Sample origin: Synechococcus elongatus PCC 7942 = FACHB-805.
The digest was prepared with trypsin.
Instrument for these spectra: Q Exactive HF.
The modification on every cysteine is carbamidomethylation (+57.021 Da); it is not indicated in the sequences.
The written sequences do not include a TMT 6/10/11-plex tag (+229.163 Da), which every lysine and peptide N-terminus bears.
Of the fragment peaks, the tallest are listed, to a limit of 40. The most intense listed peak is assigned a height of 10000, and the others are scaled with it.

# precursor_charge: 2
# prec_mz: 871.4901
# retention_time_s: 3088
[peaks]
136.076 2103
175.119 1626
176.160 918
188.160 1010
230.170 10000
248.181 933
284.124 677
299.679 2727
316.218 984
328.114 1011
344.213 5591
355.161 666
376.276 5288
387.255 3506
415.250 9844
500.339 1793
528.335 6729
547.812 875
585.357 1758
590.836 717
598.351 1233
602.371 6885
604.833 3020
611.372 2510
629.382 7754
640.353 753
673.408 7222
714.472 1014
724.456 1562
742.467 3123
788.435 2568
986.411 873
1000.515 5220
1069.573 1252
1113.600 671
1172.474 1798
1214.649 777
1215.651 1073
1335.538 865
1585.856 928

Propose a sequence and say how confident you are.
NAITLPDDAPEK (99%)

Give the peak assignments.
230.170: tag ion | 284.124: int. DAP | 316.218: a1 | 328.114: int. PDD | 344.213: b1 | 376.276: y1 | 387.255: a2 | 415.250: b2 | 500.339: a3 | 528.335: b3 | 602.371: y3 | 611.372: b4-H2O | 629.382: b4 | 673.408: y4 | 714.472: a5 | 724.456: b5-H2O | 742.467: b5 | 788.435: y5 | 1000.515: y7 | 1069.573: b8 | 1113.600: y8 | 1214.649: y9 | 1215.651: y9 M+1

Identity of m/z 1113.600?
Peak m/z 1113.600 -> y8: the last 8 residues (LPDDAPEK), charge 1+.

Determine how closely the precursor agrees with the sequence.
Calc. m/z 871.4905, error -0.4 ppm.